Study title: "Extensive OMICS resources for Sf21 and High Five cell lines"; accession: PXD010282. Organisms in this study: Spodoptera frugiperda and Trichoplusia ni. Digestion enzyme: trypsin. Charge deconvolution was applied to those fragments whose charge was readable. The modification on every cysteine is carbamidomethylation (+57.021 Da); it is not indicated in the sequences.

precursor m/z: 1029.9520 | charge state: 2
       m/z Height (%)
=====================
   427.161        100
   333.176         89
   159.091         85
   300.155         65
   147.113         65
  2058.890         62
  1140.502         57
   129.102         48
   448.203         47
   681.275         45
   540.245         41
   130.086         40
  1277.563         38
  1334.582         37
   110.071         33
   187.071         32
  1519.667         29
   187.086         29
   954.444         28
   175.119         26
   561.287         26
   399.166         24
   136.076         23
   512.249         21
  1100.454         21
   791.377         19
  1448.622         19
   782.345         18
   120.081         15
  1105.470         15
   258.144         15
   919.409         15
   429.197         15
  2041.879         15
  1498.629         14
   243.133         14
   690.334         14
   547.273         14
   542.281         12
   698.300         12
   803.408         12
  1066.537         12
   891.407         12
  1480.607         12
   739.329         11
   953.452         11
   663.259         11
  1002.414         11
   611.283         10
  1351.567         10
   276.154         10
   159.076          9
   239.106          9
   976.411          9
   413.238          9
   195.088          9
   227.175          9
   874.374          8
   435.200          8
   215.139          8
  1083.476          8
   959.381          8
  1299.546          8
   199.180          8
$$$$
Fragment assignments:
147.113  y1 +K
276.154  y2 +E
333.176  y3 +G
448.203  y4 +D
561.287  y5 +I
690.334  y6 +E
791.377  y7 +T
954.444  y8 +Y
1083.476  y9 +E
1140.502  y10 +G
1277.563  y11 +H
1334.582  y12 +G
1448.622  y13 +N
1519.667  y14 +A
427.161  b3 +(-17.03)-QEW
540.245  b4 +L
611.283  b5 +A
782.345  b7 +NG
919.409  b8 +H
1105.470  b10 +GE
1498.629  b13 +YTE
129.102  y1-H2O
130.086  y1-NH3
258.144  y2-H2O
1351.567  b12-H2O
1480.607  b13-H2O
399.166  a3
512.249  a4
891.407  a8
2058.890  p
159.076  internal GE-CO
187.071  internal GE
195.088  internal GH
215.139  internal EI-CO
243.133  internal EI
110.071  imm. H
136.076  imm. Y
159.091  imm. W
Matches: {"(-17.03)-QEWLANGHGEYTEIDGEK": "99%"}
Elemental formula: C90H127N23O33
Matched intensity: 74%
Bonds covered: 15 of 17
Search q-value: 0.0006
Stretches of unproven order: Q1-W3